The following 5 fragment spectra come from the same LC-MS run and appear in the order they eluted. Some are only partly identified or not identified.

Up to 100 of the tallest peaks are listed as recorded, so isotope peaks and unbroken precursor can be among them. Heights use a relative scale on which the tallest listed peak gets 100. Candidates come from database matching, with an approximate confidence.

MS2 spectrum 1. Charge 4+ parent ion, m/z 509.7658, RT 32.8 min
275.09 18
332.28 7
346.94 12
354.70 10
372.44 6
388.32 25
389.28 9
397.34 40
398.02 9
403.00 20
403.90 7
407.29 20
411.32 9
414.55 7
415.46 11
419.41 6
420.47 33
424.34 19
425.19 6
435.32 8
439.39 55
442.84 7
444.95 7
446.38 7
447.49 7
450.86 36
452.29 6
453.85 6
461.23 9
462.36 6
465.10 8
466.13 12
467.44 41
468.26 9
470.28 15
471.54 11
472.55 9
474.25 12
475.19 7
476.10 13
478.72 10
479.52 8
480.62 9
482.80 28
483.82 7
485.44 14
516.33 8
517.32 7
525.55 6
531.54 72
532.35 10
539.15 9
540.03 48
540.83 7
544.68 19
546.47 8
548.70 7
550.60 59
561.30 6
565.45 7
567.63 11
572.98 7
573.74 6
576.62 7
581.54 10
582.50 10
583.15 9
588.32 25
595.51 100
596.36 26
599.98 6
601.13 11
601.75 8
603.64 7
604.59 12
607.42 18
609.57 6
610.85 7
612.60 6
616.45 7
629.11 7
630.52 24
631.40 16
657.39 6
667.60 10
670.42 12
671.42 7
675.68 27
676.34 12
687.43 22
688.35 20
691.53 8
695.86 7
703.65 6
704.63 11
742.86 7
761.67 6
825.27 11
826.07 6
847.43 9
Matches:
- REIVH[+57.0215]IQAGQC[+57.0215]GNQIGAK: speculative
- RE[+57.0215]IVHIQAGQC[+57.0215]GNQIGAK: speculative
- [+57.0215]-REIVHIQAGQC[+57.0215]GNQIGAK: speculative
- [+57.0215]-REIVHLQAGQC[+57.0215]GNQIGAK: speculative
Ion assignments under the best match:
275.09,y3
346.94,b5++
388.32,y4
389.28,y4 isotope
397.34,b10+++
450.86,b11+++
467.44,b7++
516.33,y5
531.54,b9++
550.60,b14+++
595.51,b10++
630.52,y6
675.68,b11++
687.43,y7
825.27,b14++
847.43,y8

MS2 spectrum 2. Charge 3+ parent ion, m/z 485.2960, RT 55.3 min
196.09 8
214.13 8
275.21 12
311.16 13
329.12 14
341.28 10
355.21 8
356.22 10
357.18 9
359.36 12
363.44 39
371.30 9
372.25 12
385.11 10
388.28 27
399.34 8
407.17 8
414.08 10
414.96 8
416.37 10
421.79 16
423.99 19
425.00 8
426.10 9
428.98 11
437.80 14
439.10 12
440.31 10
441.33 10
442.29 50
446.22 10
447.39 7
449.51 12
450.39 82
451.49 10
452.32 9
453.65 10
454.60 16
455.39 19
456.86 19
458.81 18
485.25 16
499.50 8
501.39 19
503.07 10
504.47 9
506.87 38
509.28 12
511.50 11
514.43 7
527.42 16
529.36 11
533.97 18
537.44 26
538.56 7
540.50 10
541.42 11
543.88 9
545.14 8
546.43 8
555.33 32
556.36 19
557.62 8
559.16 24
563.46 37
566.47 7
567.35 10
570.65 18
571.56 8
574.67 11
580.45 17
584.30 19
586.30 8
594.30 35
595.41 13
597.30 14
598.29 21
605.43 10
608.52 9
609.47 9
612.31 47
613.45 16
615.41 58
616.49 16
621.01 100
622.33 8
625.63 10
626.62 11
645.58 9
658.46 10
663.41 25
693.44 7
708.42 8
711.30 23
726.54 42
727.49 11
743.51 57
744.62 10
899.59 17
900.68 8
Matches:
- GK[+27.9949]DLIGVQNLLKK: tentative
- [+27.9949]-GKDLIGVQNLLKK: tentative
The site of the modification is ambiguous.
Ion assignments under the best match:
196.09,b2-H2O
214.13,b2
275.21,y2
311.16,b3-H2O
329.12,b3
356.22,b7++
371.30,y3-NH3
372.25,y6++
388.28,y3
421.79,y7++
442.29,b4
450.39,y8++
501.39,y4
506.87,y9++
533.97,b10++
555.33,b5
563.46,y10++
594.30,b6-H2O
595.41,b6-H2O isotope
612.31,b6
613.45,b6 isotope
615.41,y5
616.49,y5 isotope
621.01,y11++
693.44,b7-H2O
711.30,b7
743.51,y6
744.62,y6 isotope
899.59,y8
900.68,y8 isotope

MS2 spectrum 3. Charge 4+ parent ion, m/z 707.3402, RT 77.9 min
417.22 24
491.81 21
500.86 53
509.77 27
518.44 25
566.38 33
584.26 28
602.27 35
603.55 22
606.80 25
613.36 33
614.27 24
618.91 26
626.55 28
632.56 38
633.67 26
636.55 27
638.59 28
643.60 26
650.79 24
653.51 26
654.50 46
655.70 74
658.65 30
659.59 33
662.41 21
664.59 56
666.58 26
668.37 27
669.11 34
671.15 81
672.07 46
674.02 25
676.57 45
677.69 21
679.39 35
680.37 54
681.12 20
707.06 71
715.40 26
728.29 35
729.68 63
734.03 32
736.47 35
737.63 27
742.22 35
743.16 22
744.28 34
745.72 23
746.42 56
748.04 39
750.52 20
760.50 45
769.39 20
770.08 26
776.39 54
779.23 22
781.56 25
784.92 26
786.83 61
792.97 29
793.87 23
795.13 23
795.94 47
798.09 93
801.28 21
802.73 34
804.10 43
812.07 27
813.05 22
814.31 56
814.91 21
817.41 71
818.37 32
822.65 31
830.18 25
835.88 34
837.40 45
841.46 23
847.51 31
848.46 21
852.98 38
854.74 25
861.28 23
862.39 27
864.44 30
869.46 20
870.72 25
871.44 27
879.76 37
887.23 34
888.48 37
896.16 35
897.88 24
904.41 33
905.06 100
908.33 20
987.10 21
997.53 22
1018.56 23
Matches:
- [+27.9949]-SGPFGQIFRPDNFVFGQSGAGNNWAK: fair
- S[+27.9949]GPFGQIFRPDNFVFGQSGAGNNWAK: speculative
The site of the modification is ambiguous.
Ion assignments under the best match:
417.22,b4
518.44,y4
602.27,b6
632.56,y5
668.37,y13++
715.40,b7
742.22,y14++
746.42,b13++
760.50,y7
795.94,b14++
817.41,y8
818.37,y8 isotope
862.39,b8
869.46,b15++
904.41,y9
905.06,y17++
1018.56,b9

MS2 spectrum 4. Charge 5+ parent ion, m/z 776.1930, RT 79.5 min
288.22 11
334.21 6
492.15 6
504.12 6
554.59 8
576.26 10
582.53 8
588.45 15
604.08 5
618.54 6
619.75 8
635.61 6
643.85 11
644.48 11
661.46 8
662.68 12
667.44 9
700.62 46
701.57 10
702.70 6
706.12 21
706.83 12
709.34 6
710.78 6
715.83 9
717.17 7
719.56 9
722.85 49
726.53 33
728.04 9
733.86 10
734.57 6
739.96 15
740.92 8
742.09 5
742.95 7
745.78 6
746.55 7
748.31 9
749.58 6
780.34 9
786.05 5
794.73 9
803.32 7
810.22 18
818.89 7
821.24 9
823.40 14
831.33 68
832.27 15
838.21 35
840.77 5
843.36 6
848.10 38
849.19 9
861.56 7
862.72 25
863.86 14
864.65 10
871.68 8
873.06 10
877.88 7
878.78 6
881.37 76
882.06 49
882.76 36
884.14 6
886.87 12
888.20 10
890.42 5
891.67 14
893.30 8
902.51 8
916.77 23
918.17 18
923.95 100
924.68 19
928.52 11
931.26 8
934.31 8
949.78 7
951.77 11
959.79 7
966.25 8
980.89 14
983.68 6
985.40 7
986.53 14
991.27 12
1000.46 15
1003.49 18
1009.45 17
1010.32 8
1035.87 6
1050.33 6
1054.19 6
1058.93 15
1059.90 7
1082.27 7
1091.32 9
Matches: unidentified

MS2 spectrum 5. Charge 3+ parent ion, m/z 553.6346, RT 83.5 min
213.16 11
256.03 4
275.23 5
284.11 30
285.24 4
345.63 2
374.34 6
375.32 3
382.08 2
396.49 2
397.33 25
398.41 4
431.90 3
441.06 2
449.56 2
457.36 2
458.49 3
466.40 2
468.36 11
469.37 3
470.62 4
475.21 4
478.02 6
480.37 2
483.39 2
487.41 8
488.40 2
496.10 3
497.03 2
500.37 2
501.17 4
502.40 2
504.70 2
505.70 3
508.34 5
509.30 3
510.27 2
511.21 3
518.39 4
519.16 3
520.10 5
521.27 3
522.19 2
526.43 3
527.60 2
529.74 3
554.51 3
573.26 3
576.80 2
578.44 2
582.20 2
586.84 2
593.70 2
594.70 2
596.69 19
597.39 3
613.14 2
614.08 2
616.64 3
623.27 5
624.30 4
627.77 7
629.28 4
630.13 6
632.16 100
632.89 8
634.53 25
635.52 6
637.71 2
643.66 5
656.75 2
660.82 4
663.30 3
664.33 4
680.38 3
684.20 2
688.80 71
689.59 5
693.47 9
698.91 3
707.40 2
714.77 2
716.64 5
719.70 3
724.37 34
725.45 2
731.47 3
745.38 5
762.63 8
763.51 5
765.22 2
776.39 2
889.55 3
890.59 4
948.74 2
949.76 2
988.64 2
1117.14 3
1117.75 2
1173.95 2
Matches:
- [+27.9949]-LAALADQWQFLVQK: good
Bond coverage: 9 of 13
Ion assignments:
213.16,b2
275.23,y2
284.11,b3
374.34,y3
397.33,b4
398.41,b4 isotope
468.36,b5
487.41,y4
488.40,y4 isotope
596.69,y9++
632.16,y10++
634.53,y5
635.52,y5 isotope
688.80,y11++
724.37,y12++
762.63,y6

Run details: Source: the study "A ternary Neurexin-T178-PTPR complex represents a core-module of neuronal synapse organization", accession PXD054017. Organisms in this study: Mus musculus and Rattus norvegicus. Multi-epitope affinity purifications with many antibodies against synaptic proteins, using solubilized mouse brain membranes, were analysed by label-free MS to map trans-synaptic protein networks; IgG and target-knockout APs serve as negative controls. Knockdown of the tetraspanin T178B in cultured neurons tested its role in the Neurexin-T178-PTPR core module. Recorded for this sample: material: brain membrane fraction; treatment: affinity purification with anti-RTN4R; method: Orbitrap Elite, CID top10. The digest was prepared with trypsin. Expect fragment mass errors of up to 0.5 m/z.